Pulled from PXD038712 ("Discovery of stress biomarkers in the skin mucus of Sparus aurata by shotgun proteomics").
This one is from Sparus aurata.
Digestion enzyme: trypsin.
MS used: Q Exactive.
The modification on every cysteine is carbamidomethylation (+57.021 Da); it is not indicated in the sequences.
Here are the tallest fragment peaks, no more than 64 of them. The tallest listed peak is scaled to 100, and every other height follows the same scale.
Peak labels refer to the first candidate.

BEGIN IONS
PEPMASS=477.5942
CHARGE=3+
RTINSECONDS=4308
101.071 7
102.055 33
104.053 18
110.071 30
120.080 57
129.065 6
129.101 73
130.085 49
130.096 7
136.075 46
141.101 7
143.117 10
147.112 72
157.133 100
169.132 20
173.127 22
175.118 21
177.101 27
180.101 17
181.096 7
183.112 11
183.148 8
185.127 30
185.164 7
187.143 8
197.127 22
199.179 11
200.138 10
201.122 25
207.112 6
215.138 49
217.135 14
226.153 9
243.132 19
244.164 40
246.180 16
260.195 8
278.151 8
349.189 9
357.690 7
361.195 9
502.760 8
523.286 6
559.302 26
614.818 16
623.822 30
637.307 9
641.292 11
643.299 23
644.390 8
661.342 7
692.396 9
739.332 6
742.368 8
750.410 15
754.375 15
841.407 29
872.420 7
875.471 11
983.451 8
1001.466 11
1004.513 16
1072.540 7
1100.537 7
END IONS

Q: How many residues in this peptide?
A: 12 residues long.

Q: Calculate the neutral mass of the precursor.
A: 1429.761 Da, from (m/z − 1.00728) × 3.

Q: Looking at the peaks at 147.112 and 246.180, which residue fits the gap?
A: Observed difference: 99.068. Matching residue: valine (V). Residue mass: 99.068.

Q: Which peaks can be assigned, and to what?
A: Imm-E = 102.055 | Imm-M = 104.053 | y1-H2O = 129.101 | y1-NH3 = 130.085 | y1 = 147.112 | a2 = 157.133 | b2 = 185.127 | y2 = 246.180 | y8++ = 502.760 | y9++ = 559.302 | y10-H2O++ = 614.818 | y10++ = 623.822 | y7 = 875.471 | y8 = 1004.513

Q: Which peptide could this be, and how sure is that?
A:
1. ALELENDRLMVK [almost certain]